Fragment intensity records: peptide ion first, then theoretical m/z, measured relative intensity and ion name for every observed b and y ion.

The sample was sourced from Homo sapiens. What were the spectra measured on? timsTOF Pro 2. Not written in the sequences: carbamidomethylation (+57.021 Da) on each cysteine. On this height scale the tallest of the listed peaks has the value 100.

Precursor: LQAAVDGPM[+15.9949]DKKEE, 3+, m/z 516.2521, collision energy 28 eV
"242.150","26" = b2
"405.198","31" = y3
"475.218","33" = y8++
"532.732","100" = y9++
"533.293","23" = y4
"582.266","47" = y10++
"648.320","37" = y5
"653.303","35" = y12++
"717.332","39" = y13++
"752.394","17" = b8
"795.355","25" = y6
"892.408","33" = y7
"949.430","16" = y8
"1064.456","32" = y9
"1163.525","23" = y10
"1305.599","27" = y12

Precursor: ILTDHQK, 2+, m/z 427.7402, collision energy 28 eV
"328.223","28" = b3
"412.230","57" = y3
"527.257","100" = y4
"580.309","23" = b5
"741.389","71" = y6

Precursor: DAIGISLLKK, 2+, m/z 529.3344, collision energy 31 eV
"357.177","96" = b4
"501.376","29" = y4
"588.408","81" = y5
"701.492","56" = y6
"758.513","61" = y7
"871.598","100" = y8

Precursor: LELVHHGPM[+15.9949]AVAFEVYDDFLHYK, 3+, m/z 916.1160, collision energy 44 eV
"310.176","100" = y2
"447.235","52" = y3
"551.279","50" = b10++
"592.345","38" = b5
"600.813","87" = b11++
"636.332","72" = b12++
"664.812","62" = y10++
"707.388","17" = y5
"709.866","44" = b13++
"729.404","65" = b6
"774.387","46" = b14++
"937.441","45" = y7
"1020.480","51" = b18++
"1078.001","56" = y18++
"1100.505","48" = y8
"1101.551","24" = b10
"1199.573","37" = y9
"1200.619","13" = b11
"1646.836","21" = b15

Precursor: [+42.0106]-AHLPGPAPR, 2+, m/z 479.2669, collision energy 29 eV
"461.251","32" = b4
"497.283","72" = y5
"594.336","41" = y6
"686.362","100" = b7
"707.420","97" = y7

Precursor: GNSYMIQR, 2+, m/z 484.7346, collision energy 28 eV
"259.104","27" = b3
"303.178","34" = y2
"416.262","100" = y3
"547.302","85" = y4
"710.365","42" = y5
"797.397","67" = y6

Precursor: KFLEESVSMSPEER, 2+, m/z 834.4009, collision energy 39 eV
"276.171","100" = b2
"518.297","17" = b4
"647.340","69" = b5
"734.372","42" = b6
"835.361","99" = y7
"934.430","81" = y8
"1021.462","38" = y9
"1051.513","52" = b9
"1392.631","47" = y12